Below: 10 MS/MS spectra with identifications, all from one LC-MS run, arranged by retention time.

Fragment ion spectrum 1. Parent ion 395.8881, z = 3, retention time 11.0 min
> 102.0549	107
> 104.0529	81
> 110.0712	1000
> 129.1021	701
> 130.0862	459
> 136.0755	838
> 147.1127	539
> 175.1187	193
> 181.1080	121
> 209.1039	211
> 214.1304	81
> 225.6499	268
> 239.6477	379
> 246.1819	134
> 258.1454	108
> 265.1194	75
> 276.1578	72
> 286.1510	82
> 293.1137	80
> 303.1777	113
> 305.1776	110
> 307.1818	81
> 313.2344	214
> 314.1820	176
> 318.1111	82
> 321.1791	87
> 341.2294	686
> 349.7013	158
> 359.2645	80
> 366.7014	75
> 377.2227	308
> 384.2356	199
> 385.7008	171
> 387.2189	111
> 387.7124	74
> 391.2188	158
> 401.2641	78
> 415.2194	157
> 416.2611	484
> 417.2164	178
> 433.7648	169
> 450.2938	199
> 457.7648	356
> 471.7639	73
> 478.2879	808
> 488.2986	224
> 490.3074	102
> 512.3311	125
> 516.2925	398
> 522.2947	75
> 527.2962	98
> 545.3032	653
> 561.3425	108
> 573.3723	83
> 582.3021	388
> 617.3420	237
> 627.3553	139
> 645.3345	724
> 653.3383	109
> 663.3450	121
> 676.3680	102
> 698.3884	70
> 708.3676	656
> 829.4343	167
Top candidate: RALHYEIQR
Estimated probability: 99%
Modified residues: none
Explained intensity: 45%
Protein's organism: Akkermansia muciniphila
Stretches of unproven order: R1-L3
Peak identities: 102.0549 [imm. E], 110.0712 [imm. H], 136.0755 [imm. Y], 175.1187 [y1], 239.6477 [b4^2], 265.1194 [internal YE-CO], 286.1510 [y2-NH3], 293.1137 [internal YE], 303.1777 [y2], 313.2344 [a3], 321.1791 [b5^2], 341.2294 [b3], 385.7008 [b6^2], 416.2611 [y3], 450.2938 [a4], 478.2879 [b4], 527.2962 [y4-H2O], 545.3032 [y4], 708.3676 [y5]
Likely interfering peptide: GRIGKDAMIVK/3 at m/z 396.57, with 147.1127 [y1], 214.1304 [b2], 246.1819 [y2], 359.2645 [y3], 384.2356 [b4], 490.3074 [y4], 512.3311 [b5], 561.3425 [y5], 627.3553 [b6], 676.3680 [y6], 829.4343 [b8]

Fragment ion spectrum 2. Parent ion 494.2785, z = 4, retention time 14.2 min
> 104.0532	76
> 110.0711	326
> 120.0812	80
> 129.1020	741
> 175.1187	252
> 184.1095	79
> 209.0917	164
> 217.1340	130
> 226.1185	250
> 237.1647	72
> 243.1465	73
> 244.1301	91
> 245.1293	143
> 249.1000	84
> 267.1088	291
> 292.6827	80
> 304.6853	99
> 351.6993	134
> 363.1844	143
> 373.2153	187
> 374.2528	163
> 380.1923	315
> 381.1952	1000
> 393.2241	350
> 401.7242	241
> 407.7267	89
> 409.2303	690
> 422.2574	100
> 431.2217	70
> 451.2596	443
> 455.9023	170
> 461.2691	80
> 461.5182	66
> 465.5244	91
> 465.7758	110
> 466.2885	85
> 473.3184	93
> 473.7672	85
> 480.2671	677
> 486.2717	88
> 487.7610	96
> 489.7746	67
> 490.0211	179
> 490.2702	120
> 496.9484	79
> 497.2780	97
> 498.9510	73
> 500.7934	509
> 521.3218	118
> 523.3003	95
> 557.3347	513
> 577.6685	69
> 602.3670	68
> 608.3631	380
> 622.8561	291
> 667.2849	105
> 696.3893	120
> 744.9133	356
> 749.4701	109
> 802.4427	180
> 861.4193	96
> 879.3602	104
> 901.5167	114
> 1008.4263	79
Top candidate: DKNKPFMLVVGHKAPHR
Estimated probability: 99%
Modified residues: none
Explained intensity: 60%
Protein's organism: Akkermansia muciniphila
Stretches of unproven order: D1-K2, N3-K4, P15-H16
Peak identities: 104.0532 [imm. M], 110.0711 [imm. H], 120.0812 [imm. F], 175.1187 [y1], 217.1340 [internal PF-CO], 226.1185 [b2-H2O], 243.1465 [internal KN], 244.1301 [b2], 245.1293 [internal PF], 304.6853 [y5^2], 373.2153 [y6^2], 393.2241 [internal VVGH], 401.7242 [y7^2], 409.2303 [y3], 431.2217 [b7^2], 451.2596 [y8^2], 480.2671 [y4], 486.2717 [b4], 487.7610 [b8^2], 489.7746 [parent-H2O^4], 490.0211 [parent-NH3^4], 490.2702 [parent-NH3^4 13C], 496.9484 [y13^3], 497.2780 [y13^3 13C], 498.9510 [b13^3], 500.7934 [y9^2], 557.3347 [y10^2], 608.3631 [y5], 622.8561 [y11^2], 696.3893 [y12^2], 744.9133 [y13^2], 802.4427 [y7], 861.4193 [b7], 901.5167 [y8]

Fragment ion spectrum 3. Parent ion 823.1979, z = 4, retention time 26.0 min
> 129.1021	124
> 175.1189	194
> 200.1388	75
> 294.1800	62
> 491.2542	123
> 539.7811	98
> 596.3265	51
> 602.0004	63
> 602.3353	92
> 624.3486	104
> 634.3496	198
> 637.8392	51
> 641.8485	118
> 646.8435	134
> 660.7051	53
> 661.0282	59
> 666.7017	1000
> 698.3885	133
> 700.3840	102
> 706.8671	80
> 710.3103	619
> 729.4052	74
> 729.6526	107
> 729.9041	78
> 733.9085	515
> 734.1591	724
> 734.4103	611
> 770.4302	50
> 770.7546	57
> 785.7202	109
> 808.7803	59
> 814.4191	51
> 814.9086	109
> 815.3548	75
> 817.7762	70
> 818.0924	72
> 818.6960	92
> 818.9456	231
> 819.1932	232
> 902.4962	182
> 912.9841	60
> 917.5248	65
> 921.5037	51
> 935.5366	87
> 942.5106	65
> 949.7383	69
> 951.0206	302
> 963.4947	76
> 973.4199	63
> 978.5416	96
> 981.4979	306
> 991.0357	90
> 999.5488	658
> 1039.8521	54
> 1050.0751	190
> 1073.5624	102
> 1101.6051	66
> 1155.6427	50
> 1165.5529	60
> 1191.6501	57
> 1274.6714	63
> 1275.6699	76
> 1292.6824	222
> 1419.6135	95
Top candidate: ELDPRLEQPLTPPPHIVRPLTEEETARR
Estimated probability: 90%
Modified residues: none
Explained intensity: 69%
Protein's organism: Akkermansia muciniphila
Stretches of unproven order: E1-D3, P4-Q8, P14-P19, L20-R27
Peak identities: 175.1189 [y1], 491.2542 [b8^2], 539.7811 [b9^2], 596.3265 [b10^2], 602.0004 [y15^3], 602.3353 [y15^3 13C], 624.3486 [internal PRLEQ], 634.3496 [y16^3], 637.8392 [b11-H2O^2], 646.8435 [b11^2], 666.7017 [y17^3], 700.3840 [y18^3], 729.4052 [b19^3], 733.9085 [y25^4], 734.1591 [y25^4 13C], 734.4103 [y25^4 13C2], 770.4302 [y20^3], 818.6960 [parent-H2O^4], 818.9456 [parent-NH3^4], 819.1932 [parent-NH3^4 13C], 902.4962 [y15^2], 942.5106 [y16-NH3^2], 951.0206 [y16^2], 981.4979 [b8], 991.0357 [y17-NH3^2], 999.5488 [y17^2], 1050.0751 [y18^2], 1191.6501 [b10], 1274.6714 [b11-H2O], 1275.6699 [b11-NH3], 1292.6824 [b11]

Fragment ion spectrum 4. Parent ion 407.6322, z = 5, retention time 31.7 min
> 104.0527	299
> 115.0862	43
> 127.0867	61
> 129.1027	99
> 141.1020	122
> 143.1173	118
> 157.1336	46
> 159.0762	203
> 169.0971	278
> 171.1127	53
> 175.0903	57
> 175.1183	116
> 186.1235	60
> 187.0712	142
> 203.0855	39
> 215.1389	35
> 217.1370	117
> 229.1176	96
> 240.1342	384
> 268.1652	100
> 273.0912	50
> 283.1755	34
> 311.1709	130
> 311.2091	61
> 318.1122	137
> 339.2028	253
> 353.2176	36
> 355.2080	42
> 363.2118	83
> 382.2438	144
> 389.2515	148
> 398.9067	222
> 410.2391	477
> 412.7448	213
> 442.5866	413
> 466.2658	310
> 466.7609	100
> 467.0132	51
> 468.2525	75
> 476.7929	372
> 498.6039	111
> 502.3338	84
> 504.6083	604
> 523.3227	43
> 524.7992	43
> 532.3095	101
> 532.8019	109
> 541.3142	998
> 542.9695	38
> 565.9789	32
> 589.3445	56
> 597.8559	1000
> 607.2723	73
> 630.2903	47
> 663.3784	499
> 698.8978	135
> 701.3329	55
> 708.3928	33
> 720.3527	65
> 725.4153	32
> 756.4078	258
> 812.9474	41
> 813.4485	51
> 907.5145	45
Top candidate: VAPAALDAMIEKVGLSHRR
Estimated probability: 99%
Modified residues: none
Explained intensity: 85%
Protein's organism: Akkermansia muciniphila
Stretches of unproven order: V1-A2, G14-R18
Peak identities: 104.0527 [imm. M], 141.1020 [internal AP-CO], 143.1173 [a2], 159.0762 [internal DA-CO], 169.0971 [internal AP], 171.1127 [b2], 175.0903 [internal AM-CO], 175.1183 [y1], 187.0712 [internal DA], 203.0855 [internal AM], 229.1176 [internal LD], 240.1342 [internal APA], 268.1652 [b3], 311.1709 [internal APAA], 311.2091 [a4], 318.1122 [internal DAM], 339.2028 [b4], 353.2176 [internal PAAL], 363.2118 [y6^2], 382.2438 [a5], 398.9067 [y10^3], 410.2391 [b5], 412.7448 [y7^2], 442.5866 [y11^3], 466.2658 [y12^3], 476.7929 [y8^2], 504.6083 [y13^3], 523.3227 [b6], 532.3095 [y9-H2O^2], 532.8019 [y9-NH3^2], 541.3142 [y9^2], 565.9789 [y15^3], 589.3445 [y10-NH3^2], 597.8559 [y10^2], 663.3784 [y11^2], 698.8978 [y12^2], 708.3928 [y6-NH3], 725.4153 [y6], 756.4078 [y13^2], 812.9474 [y14^2], 813.4485 [y14^2 13C]

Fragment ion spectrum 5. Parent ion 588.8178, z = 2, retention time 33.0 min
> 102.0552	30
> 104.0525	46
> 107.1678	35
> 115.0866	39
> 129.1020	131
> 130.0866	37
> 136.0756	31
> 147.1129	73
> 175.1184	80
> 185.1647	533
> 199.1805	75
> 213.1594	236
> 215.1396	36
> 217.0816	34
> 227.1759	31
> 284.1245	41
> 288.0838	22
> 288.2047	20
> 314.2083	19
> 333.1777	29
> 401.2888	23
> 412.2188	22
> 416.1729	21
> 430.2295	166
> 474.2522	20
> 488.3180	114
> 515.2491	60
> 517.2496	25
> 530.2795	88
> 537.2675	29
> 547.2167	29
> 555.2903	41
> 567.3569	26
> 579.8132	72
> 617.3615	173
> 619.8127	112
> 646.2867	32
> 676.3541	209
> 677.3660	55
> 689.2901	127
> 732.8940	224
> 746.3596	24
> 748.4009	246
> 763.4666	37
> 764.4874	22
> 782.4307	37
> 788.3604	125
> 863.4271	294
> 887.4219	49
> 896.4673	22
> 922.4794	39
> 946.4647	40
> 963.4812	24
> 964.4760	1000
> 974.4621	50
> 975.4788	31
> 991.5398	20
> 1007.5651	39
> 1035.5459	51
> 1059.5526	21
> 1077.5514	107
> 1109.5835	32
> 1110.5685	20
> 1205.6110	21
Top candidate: VLTDMESLIR
Estimated probability: 99%
Modified residues: none
Explained intensity: 59%
Protein's organism: Akkermansia muciniphila
Stretches of unproven order: none
Peak identities: 102.0552 [imm. E], 104.0525 [imm. M], 175.1184 [y1], 185.1647 [a2], 199.1805 [internal LI-CO], 213.1594 [b2], 215.1396 [internal LT], 217.0816 [internal TD], 227.1759 [internal LI], 288.2047 [y2], 314.2083 [b3], 401.2888 [y3], 488.3180 [y4], 530.2795 [y9-H2O^2], 579.8132 [parent-H2O^2], 617.3615 [y5], 748.4009 [y6], 863.4271 [y7], 946.4647 [y8-H2O], 964.4760 [y8], 1059.5526 [y9-H2O], 1077.5514 [y9]

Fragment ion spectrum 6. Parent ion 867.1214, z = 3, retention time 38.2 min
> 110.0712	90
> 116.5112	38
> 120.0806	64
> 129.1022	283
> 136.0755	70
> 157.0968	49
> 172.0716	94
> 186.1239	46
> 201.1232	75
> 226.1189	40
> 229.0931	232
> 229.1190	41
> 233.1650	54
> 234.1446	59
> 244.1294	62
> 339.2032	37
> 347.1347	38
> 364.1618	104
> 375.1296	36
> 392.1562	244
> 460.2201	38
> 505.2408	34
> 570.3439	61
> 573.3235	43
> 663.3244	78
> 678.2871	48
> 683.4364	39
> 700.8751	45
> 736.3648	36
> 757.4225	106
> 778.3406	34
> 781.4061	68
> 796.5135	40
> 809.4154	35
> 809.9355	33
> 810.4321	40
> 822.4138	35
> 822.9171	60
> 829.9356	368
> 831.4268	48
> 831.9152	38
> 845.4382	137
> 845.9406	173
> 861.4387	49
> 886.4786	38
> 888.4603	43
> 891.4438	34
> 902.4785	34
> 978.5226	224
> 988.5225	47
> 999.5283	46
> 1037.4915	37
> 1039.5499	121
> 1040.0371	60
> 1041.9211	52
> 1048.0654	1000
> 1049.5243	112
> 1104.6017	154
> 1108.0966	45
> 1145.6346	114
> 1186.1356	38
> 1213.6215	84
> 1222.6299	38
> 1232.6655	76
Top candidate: NGGYIPGIRPGPPTALFLDQTMQR
Estimated probability: 90%
Modified residues: none
Explained intensity: 44%
Protein's organism: Akkermansia muciniphila
Stretches of unproven order: N1-G2, G7-T14, A15-F17, L18-D19, Q20-R24
Peak identities: 120.0806 [imm. F], 136.0755 [imm. Y], 172.0716 [b2], 201.1232 [internal LD-CO], 229.0931 [b3], 229.1190 [internal LD], 364.1618 [a4], 375.1296 [b4-NH3], 392.1562 [b4], 505.2408 [b5], 663.3244 [y5], 861.4387 [parent-NH3^3], 891.4438 [y7], 999.5283 [y18^2], 1039.5499 [y19-NH3^2], 1048.0654 [y19^2], 1104.6017 [y20^2], 1186.1356 [y21^2], 1222.6299 [y10]

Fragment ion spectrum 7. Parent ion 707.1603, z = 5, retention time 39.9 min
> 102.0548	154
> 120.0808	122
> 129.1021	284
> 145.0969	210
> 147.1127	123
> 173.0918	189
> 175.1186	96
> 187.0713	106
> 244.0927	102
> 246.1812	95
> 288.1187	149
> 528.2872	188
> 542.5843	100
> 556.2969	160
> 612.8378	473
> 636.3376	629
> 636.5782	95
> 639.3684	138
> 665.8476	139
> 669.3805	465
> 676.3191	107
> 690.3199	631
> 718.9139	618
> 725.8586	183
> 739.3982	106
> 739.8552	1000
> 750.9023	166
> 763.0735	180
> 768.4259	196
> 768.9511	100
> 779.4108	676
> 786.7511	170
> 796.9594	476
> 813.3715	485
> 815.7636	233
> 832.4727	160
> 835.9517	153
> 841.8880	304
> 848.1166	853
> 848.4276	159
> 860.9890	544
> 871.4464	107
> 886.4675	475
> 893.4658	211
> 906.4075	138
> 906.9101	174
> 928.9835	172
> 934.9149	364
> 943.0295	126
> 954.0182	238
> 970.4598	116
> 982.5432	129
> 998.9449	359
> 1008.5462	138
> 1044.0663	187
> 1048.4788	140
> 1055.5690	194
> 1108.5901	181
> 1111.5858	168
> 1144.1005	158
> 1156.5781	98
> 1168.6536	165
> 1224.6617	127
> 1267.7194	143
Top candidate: ASRPYDVDRDGFVM[Oxidation]GEGAGVVILETLEHAQKR
Estimated probability: 99%
Modified residues: oxidation on M14
Explained intensity: 50%
Protein's organism: Akkermansia muciniphila
Stretches of unproven order: A1-D6, V7-V13, T25-E27, H28-K31
Peak identities: 102.0548 [imm. E], 120.0808 [imm. F], 175.1186 [y1], 187.0713 [internal GE], 244.0927 [internal GEG], 542.5843 [b14^3], 556.2969 [y9^2], 612.8378 [y10^2], 639.3684 [y5], 669.3805 [y11^2], 690.3199 [b6], 718.9139 [y12^2], 739.8552 [b13^2], 796.9594 [y14^2], 813.3715 [b14^2], 832.4727 [y15^2], 841.8880 [b15^2], 860.9890 [y16^2], 906.4075 [b16^2], 906.9101 [b16^2 13C], 934.9149 [b17^2], 954.0182 [y18^2], 982.5432 [y8], 998.9449 [b19^2], 1048.4788 [b20^2], 1111.5858 [y9], 1224.6617 [y10]

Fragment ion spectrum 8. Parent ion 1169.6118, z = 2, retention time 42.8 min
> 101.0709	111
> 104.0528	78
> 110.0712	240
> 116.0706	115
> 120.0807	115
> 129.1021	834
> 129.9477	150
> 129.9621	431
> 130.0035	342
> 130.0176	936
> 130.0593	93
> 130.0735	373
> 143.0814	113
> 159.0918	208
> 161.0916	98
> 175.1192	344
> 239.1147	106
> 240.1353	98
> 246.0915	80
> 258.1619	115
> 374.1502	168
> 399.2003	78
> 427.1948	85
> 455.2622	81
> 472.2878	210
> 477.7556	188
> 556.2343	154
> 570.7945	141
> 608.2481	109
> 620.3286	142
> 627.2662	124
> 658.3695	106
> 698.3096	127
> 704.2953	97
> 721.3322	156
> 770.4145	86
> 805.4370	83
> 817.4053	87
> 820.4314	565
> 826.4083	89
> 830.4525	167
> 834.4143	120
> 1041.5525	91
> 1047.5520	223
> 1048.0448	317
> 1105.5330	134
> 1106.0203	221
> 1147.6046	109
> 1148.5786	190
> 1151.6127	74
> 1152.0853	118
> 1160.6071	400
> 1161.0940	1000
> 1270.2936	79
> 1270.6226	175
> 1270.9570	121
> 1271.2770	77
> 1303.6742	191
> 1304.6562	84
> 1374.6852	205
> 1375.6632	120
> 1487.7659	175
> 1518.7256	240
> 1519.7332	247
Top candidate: MNQYALILAGGSGTRFWPLSR
Estimated probability: 90%
Modified residues: none
Explained intensity: 29%
Protein's organism: Akkermansia muciniphila
Stretches of unproven order: M1-N2, Y4-A5, L8-R15, P18-S20
Peak identities: 101.0709 [imm. Q], 104.0528 [imm. M], 120.0807 [imm. F], 159.0918 [imm. W], 175.1192 [y1], 246.0915 [b2], 374.1502 [b3], 455.2622 [y4-NH3], 472.2878 [y4], 608.2481 [b5], 658.3695 [y5], 721.3322 [b6], 805.4370 [y6], 834.4143 [b7], 1160.6071 [parent-H2O^2], 1161.0940 [parent-NH3^2], 1374.6852 [y13-NH3], 1487.7659 [y14-NH3]

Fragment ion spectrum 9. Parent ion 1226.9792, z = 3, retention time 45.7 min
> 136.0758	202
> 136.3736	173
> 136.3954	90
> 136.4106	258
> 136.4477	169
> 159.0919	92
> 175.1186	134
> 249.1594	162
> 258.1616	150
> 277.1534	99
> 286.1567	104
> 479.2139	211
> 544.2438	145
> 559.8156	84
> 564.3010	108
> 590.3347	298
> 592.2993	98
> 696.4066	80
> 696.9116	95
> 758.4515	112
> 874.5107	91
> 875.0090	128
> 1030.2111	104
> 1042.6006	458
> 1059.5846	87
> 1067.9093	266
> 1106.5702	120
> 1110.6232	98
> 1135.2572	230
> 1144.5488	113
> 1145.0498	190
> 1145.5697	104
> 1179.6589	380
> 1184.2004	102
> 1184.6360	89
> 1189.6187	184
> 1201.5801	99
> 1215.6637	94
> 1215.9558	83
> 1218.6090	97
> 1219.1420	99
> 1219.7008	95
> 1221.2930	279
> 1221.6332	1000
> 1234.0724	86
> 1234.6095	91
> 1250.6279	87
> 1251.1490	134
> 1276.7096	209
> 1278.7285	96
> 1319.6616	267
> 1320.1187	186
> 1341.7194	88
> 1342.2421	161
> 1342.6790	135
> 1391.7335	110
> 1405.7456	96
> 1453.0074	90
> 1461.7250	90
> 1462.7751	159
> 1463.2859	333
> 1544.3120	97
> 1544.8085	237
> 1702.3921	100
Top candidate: IYSDLYNQMNAFSLRDKLDLVHGNILNAITAR
Estimated probability: 90%
Modified residues: none
Explained intensity: 53%
Protein's organism: Akkermansia muciniphila
Stretches of unproven order: I1-Y2, S3-D4, M9-D16, K17-D19, G23-I25, L26-A31
Peak identities: 136.0758 [imm. Y], 175.1186 [y1], 249.1594 [a2], 277.1534 [b2], 479.2139 [b4], 564.3010 [a5], 590.3347 [y11^2], 592.2993 [b5], 696.4066 [y13^2], 696.9116 [y13^2 13C], 758.4515 [y7], 874.5107 [y16^2], 875.0090 [y16^2 13C], 1042.6006 [y10], 1144.5488 [b19^2], 1145.0498 [b19^2 13C], 1179.6589 [y11], 1221.2930 [parent-NH3^3], 1221.6332 [parent-NH3^3 13C], 1250.6279 [b21^2], 1278.7285 [y12], 1341.7194 [y24^2], 1405.7456 [y25^2], 1462.7751 [y26^2], 1463.2859 [y26^2 13C], 1544.3120 [y27^2], 1544.8085 [y27^2 13C]

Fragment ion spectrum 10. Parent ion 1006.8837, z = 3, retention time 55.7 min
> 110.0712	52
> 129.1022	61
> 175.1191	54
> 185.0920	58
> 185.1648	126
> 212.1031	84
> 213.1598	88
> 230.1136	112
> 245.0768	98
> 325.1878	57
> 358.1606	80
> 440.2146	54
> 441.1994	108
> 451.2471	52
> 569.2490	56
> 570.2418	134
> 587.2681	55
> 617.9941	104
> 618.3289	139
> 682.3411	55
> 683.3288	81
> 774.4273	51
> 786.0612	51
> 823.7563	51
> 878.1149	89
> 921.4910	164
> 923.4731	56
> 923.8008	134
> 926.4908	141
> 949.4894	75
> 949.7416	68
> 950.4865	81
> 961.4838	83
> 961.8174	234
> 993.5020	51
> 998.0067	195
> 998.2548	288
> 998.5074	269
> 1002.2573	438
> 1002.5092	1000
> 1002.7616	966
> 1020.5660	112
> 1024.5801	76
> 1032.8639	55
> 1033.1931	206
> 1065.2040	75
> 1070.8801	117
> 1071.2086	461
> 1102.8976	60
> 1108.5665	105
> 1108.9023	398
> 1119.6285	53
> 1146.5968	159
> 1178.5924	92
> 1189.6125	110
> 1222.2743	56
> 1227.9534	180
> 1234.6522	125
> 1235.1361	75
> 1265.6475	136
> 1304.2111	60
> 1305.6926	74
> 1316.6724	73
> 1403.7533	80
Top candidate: LVAEGVEARVPYKGMLADVVFQLMGGLR
Estimated probability: 90%
Modified residues: none
Explained intensity: 13%
Protein's organism: Akkermansia muciniphila
Stretches of unproven order: L1-V2, A3-V10, Y12-L16, Q22-L27
Peak identities: 175.1191 [y1], 185.1648 [a2], 213.1598 [b2], 774.4273 [y7], 921.4910 [y8], 949.4894 [y17^2], 950.4865 [b18^2], 1020.5660 [y9], 1024.5801 [b10], 1119.6285 [y10], 1234.6522 [y11], 1305.6926 [y12], 1403.7533 [y26^2]

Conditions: Organism of origin: Akkermansia muciniphila ATCC BAA-835. Cell pellets lysed by sonication in Tris buffer, proteins reduced, alkylated and trypsin digested; peptides analysed by nanoLC-MS/MS on an nLC1000 with an Orbitrap Exploris 480. Conditions of this sample: strain: MucT (ATCC BAA-835); material: cells; medium: basal medium; treatment: vehicle control; time: 21 h. Protease: trypsin. Instrument: Orbitrap Exploris 480; fragmentation: HCD.